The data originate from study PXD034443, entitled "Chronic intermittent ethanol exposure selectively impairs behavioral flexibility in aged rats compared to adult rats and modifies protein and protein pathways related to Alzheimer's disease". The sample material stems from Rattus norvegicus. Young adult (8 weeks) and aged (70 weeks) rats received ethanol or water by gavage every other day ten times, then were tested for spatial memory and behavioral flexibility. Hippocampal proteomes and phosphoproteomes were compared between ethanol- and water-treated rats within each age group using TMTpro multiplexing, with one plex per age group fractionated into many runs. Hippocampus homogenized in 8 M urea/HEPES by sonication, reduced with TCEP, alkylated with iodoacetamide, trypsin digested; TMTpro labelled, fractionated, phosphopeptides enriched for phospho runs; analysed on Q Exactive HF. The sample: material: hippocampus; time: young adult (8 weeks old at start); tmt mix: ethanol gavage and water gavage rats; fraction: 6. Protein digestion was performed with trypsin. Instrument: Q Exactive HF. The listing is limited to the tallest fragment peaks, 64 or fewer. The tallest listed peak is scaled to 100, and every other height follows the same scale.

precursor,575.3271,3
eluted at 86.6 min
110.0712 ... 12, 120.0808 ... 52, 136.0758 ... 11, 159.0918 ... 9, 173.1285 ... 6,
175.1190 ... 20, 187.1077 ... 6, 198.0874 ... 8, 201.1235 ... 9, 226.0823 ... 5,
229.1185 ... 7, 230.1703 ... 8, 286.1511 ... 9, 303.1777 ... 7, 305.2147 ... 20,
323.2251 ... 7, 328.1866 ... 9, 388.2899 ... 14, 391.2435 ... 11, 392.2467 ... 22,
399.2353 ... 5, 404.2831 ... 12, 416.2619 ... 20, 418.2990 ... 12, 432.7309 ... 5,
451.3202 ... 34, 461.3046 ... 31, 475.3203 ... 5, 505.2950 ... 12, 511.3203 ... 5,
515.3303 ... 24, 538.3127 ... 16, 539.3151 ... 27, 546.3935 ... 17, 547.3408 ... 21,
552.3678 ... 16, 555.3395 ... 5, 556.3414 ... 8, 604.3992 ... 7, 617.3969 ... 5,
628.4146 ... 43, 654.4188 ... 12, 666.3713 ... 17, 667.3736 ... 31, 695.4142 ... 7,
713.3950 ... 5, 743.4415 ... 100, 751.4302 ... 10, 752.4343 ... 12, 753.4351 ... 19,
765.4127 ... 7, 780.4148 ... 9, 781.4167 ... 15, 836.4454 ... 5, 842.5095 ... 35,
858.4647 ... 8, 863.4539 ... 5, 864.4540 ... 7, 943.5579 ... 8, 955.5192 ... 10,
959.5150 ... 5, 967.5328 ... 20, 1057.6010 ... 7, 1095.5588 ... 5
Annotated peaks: 120.0808 Imm-F, 173.1285 internal TV-CO, 175.1190 y1, 201.1235 internal TV, 229.1185 internal DL, 286.1511 y2-NH3, 303.1777 y2, 305.2147 tag ion, 328.1866 internal VDL, 392.2467 b1, 399.2353 y3-NH3, 416.2619 y3, 511.3203 a2, 515.3303 y4, 539.3151 b2, 628.4146 y5, 667.3736 b3, 743.4415 y6, 781.4167 b4, 842.5095 y7, 864.4540 b5-H2O, 943.5579 y8, 1057.6010 y9
What it could be:
1. [TMTpro]-SFQNTVDLVIQR, 0.99
Theoretical neutral mass: 1722.9589 Da | Error: +0.3 ppm | Stretches of unproven order: none